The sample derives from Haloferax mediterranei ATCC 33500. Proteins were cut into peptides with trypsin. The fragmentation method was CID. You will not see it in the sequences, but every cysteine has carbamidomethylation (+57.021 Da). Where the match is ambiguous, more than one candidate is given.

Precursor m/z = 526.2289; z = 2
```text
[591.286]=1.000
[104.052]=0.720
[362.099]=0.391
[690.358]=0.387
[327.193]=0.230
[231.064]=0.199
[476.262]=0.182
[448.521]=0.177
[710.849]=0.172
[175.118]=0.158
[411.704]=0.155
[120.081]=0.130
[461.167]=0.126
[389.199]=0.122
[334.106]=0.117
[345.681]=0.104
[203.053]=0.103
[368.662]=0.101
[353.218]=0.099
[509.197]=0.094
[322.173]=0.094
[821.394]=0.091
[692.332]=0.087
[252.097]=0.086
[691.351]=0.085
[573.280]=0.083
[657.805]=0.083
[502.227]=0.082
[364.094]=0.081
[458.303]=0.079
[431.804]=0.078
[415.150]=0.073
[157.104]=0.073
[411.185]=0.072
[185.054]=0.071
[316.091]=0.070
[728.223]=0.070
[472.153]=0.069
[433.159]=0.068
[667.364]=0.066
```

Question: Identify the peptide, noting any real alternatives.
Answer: DDMVDGPFR [99%]

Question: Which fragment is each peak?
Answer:
* 104.05 = Imm-M
* 120.08 = Imm-F
* 175.12 = y1
* 231.06 = b2
* 334.11 = a3
* 345.68 = y6^2
* 362.10 = b3
* 461.17 = b4
* 476.26 = y4
* 573.28 = y5-18
* 591.29 = y5
* 690.36 = y6
* 821.39 = y7

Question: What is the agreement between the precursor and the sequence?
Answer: The m/z calculates to 526.2293, so the error is -0.8 ppm.

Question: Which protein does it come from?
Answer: Cyclase (HFX_1804, I3R5J8), residues 93 to 101.

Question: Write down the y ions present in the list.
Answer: y1, y4, y5, y6 and y7.